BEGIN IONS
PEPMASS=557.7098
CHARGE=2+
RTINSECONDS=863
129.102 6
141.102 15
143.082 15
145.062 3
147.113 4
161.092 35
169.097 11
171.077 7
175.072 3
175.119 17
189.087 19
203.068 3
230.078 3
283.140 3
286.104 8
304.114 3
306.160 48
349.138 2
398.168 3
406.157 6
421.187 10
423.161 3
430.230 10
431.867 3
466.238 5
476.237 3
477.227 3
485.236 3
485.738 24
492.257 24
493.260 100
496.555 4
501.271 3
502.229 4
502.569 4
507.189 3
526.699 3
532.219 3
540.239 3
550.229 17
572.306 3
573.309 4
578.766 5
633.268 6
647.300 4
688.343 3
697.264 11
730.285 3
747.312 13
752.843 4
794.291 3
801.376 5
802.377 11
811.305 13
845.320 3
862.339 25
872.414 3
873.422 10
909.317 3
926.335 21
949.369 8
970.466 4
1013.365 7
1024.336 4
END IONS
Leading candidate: TSDNM(+15.99)EDMR
Chance of being right: 99%
Modified residues: oxidation on M5; Formula: C40H67N13O20S2; Monoisotopic mass: 1113.4067 Da; Precursor mass error: -1.5 ppm; Bond coverage: 8 of 8; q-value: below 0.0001; Stretches of unproven order: none
Ion assignments:
161.09: a(2)
171.08: b(2)-18
175.12: y(1)
189.09: b(2)
286.10: b(3)-18
304.11: b(3)
306.16: y(2)
349.14: y(5)^2
406.16: y(6)^2
421.19: y(3)
507.19: y(8)^2
532.22: y(4)-18
550.23: y(4)
633.27: y(5)-64
697.26: y(5)
747.31: y(6)-64
811.31: y(6)
862.34: y(7)-64
909.32: y(7)-17
926.34: y(7)
949.37: y(8)-64
1013.37: y(8)

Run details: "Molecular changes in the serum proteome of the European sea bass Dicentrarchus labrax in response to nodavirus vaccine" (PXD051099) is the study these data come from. Sample origin: Dicentrarchus labrax. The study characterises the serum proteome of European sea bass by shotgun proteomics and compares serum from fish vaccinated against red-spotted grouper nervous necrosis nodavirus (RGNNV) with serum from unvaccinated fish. Recorded for this sample: material: blood serum. Proteins were digested with trypsin. Which instrument? Orbitrap Exploris 480.